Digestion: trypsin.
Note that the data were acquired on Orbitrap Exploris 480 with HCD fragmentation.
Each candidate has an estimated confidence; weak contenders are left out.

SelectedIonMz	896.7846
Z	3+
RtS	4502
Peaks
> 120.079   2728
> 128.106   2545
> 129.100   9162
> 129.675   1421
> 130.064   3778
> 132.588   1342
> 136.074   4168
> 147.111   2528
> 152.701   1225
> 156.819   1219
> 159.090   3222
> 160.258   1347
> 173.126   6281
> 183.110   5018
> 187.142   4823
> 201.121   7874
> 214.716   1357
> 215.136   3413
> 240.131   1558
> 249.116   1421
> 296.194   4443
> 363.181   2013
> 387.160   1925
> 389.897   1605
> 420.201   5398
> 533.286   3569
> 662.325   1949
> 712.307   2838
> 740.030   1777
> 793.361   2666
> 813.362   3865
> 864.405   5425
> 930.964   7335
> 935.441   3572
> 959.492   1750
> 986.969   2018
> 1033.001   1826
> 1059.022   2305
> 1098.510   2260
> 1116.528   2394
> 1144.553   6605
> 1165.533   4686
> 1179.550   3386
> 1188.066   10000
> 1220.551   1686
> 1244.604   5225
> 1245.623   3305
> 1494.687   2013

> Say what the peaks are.
  147.111 y1
  363.181 y3
  420.201 y4
  533.286 y5
  662.325 y6
  793.361 y7
  864.405 y8
  935.441 y9
  1165.533 y11
  1494.687 y14
  930.964 y17++
  1059.022 y19++
  1144.553 y21++
  1188.066 y22++
  1244.604 y23++
  201.121 b2
  129.100 y1-H2O
  130.064 y2-NH3++
  1179.550 y22-NH3++
  183.110 b2-H2O
  296.194 b3-H2O
  173.126 a2
  187.142 internal TL-CO
  215.136 internal TL
  387.160 internal SGNQ

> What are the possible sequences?
VTLSGNQQPIRTDITEAAMELGSEK 99%

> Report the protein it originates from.
Nucleoid-associated protein At2g24020, chloroplastic (STIC2, O82230), residues 116 to 140.